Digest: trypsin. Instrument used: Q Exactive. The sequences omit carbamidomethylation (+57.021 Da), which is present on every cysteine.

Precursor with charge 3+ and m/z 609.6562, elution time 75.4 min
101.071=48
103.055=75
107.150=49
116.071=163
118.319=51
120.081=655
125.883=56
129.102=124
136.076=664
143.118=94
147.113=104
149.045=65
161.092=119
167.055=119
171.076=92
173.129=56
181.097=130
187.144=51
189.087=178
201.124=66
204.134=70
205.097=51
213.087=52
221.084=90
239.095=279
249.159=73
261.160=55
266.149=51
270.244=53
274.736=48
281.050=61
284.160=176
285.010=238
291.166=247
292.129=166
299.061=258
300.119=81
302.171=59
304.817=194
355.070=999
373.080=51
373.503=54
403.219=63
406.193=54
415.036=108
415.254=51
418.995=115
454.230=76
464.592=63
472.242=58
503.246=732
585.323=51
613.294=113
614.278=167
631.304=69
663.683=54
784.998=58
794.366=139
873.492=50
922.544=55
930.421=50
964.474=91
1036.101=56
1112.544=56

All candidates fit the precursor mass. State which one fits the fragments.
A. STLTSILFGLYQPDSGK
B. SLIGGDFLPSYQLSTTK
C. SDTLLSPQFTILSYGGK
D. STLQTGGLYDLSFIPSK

STLTSILFGLYQPDSGK, listed as A. In terms of matched b and y ions, the counts are 12 for A, 2 for B, 3 for C and 3 for D.

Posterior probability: 0.99
Annotated peaks:
mz,ion
101.071,Imm-Q
120.081,Imm-F
129.102,y1-H2O
136.076,Imm-Y
147.113,y1
161.092,a2
171.076,b2-H2O
173.129,internal SI-CO
189.087,b2
201.124,internal SI
204.134,y2
205.097,internal FG
213.087,internal PD
261.160,internal LF
284.160,b3-H2O
291.166,y3
292.129,internal YQ
300.119,internal PDS
302.171,b3
403.219,b4
406.193,y4
415.254,internal LTSI
454.230,y8^2+
472.242,b5-H2O
503.246,y5
585.323,b6-H2O
613.294,y6-H2O
614.278,y6-NH3
631.304,y6
794.366,y7
964.474,y9